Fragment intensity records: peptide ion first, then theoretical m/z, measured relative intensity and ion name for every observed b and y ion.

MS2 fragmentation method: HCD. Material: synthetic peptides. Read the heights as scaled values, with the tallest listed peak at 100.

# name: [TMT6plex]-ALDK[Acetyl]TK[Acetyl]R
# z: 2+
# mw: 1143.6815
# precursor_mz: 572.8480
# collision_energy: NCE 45
Ion m/z | int | Ion
175.1190 | 100 | y1
301.2073 | 47 | b1
345.2245 | 13 | y2
414.2914 | 17 | b2
446.2722 | 4 | y3
529.3184 | 56 | b3
616.3777 | 34 | y4
699.4238 | 12 | b4
731.4046 | 3 | y5
800.4716 | 9 | b5
844.4887 | 4 | y6

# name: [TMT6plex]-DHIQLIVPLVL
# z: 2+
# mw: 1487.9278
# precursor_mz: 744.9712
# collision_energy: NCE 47
Ion m/z | int | Ion
132.1019 | 1 | y1
231.1703 | 7 | y2
345.1971 | 32 | b1
418.7450 | 19 | b5++
482.2561 | 100 | b2
595.3401 | 56 | b3
723.3987 | 41 | b4
836.4828 | 13 | b5
949.5668 | 3 | b6

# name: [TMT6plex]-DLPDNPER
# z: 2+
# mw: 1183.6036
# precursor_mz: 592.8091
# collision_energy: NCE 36
Ion m/z | int | Ion
175.1190 | 51 | y1
304.1616 | 1 | y2
345.1971 | 52 | b1
401.2143 | 13 | y3
458.2812 | 40 | b2
515.2573 | 100 | y4
555.3340 | 3 | b3
630.2842 | 3 | y5
670.3609 | 87 | b4
727.3369 | 23 | y6
784.4039 | 38 | b5
840.4210 | 47 | y7
881.4566 | 2 | b6
1010.4992 | 12 | b7

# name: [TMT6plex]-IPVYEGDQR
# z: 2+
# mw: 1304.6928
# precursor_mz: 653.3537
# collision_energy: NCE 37
Ion m/z | int | Ion
175.1190 | 21 | y1
303.1775 | 64 | y2
343.2543 | 60 | b1
418.2045 | 1 | y3
440.3070 | 3 | b2
475.2259 | 17 | y4
482.2302 | 1 | y8++
539.3754 | 11 | b3
604.2686 | 4 | y5
702.4388 | 6 | b4
767.3318 | 11 | y6
831.4814 | 5 | b5
866.4003 | 4 | y7
888.5028 | 2 | b6
963.4531 | 100 | y8
1003.5298 | 11 | b7
1131.5884 | 3 | b8

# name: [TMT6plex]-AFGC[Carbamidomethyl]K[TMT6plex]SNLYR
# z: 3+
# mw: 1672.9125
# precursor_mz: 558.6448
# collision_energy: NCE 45
Ion m/z | int | Ion
175.1190 | 100 | y1
301.2073 | 54 | b1
338.1823 | 16 | y2
448.2757 | 26 | b2
451.2664 | 8 | y3
505.2972 | 26 | b3
511.7965 | 23 | b5++
555.3125 | 19 | b6++
565.3093 | 6 | y4
585.3185 | 1 | y7++
612.3340 | 48 | b7++
613.8293 | 9 | y8++
652.3413 | 15 | y5
665.3278 | 10 | b4
668.8760 | 3 | b8++
687.3635 | 7 | y9++
1226.6514 | 3 | y8

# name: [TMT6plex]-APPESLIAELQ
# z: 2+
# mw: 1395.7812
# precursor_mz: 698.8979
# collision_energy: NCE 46
Ion m/z | int | Ion
147.0764 | 45 | y1
260.1605 | 11 | y2
301.2073 | 46 | b1
398.2601 | 18 | b2
624.3555 | 33 | b4
711.3875 | 100 | b5
824.4716 | 59 | b6
937.5556 | 6 | b7
1008.5927 | 2 | b8
1137.6353 | 1 | b9

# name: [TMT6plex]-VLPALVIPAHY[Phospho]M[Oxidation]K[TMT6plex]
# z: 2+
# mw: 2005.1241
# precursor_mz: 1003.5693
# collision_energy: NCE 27
Ion m/z | int | Ion
329.2386 | 27 | b1
376.2757 | 11 | y1
442.3227 | 100 | b2
523.3112 | 3 | y2
536.2484 | 3 | y6++
539.3754 | 3 | b3
610.4125 | 12 | b4
723.4966 | 24 | b5
766.3408 | 5 | y3
782.9116 | 29 | y11++
815.9351 | 5 | b12++
822.5651 | 41 | b6
839.4537 | 32 | y12++
903.3997 | 7 | y4
935.6491 | 86 | b7
1071.4896 | 82 | y6
1184.5736 | 21 | y7
1240.7979 | 3 | b10
1283.6421 | 10 | y8
1396.7261 | 4 | y9
1564.8160 | 41 | y11
1677.9000 | 7 | y12

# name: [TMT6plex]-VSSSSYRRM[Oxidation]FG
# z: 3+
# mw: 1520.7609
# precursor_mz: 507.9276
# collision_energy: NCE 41
Ion m/z | int | Ion
223.1077 | 34 | y2
329.2386 | 45 | b1
416.2707 | 100 | b2
498.7692 | 34 | b7++
503.3027 | 94 | b3
590.3347 | 68 | b4
650.3375 | 29 | b9++
677.3668 | 47 | b5
840.4301 | 13 | b6
996.5312 | 8 | b7

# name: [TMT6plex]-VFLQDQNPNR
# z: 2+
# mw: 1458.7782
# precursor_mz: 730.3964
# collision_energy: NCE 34
Ion m/z | int | Ion
175.1190 | 23 | y1
329.2386 | 65 | b1
386.2146 | 19 | y3
476.3070 | 31 | b2
500.2576 | 8 | y4
589.3911 | 27 | b3
628.3162 | 100 | y5
717.4497 | 19 | b4
743.3431 | 8 | y6
832.4766 | 62 | b5
871.4017 | 12 | y7
960.5352 | 12 | b6
984.4857 | 12 | y8
1074.5781 | 19 | b7
1131.5542 | 35 | y9
1285.6738 | 8 | b9

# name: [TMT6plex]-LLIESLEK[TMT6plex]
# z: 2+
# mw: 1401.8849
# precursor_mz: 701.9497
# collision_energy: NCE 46
Ion m/z | int | Ion
343.2543 | 100 | b1
376.2757 | 32 | y1
456.3383 | 55 | b2
505.3183 | 13 | y2
569.4224 | 14 | b3
618.4024 | 5 | y3
698.4650 | 13 | b4
705.4344 | 8 | y4
785.4970 | 5 | b5
834.4770 | 4 | y5
947.5611 | 2 | y6